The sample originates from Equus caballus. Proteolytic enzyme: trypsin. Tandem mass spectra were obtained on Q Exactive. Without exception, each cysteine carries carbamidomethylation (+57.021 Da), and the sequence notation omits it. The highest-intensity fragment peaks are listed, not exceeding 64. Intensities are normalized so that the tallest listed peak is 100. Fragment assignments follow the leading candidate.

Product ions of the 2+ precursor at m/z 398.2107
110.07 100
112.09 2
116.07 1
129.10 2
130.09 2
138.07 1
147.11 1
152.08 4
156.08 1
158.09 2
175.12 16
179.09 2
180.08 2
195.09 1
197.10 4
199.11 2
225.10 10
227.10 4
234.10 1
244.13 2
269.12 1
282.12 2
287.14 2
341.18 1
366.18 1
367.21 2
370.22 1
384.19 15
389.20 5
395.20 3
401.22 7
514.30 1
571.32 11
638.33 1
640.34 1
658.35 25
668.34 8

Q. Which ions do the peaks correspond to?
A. y1 at 175.12, y3 at 401.22, y4 at 514.30, y5 at 571.32, y6 at 658.35, b2 at 225.10, b3 at 282.12, b4 at 395.20, y1-NH3 at 158.09, y2-NH3 at 287.14, y3-NH3 at 384.19, y6-H2O at 640.34, a2 at 197.10, a4 at 367.21, parent-H2O 2+ at 389.20, int. PE-CO at 199.11, int. PE at 227.10, imm(H) at 110.07, imm(R-NH3) at 112.09

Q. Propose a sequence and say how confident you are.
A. HSGIPER
ID confidence: very high

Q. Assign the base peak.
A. m/z 110.07 is due to imm(H), that is, the immonium ion of histidine.

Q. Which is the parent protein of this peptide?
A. Immmunoglobulin lambda light chain variable region (IGL, A0A0A1E4U0), residues 73 to 79.

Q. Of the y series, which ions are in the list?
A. y1, y3, y4, y5 and y6.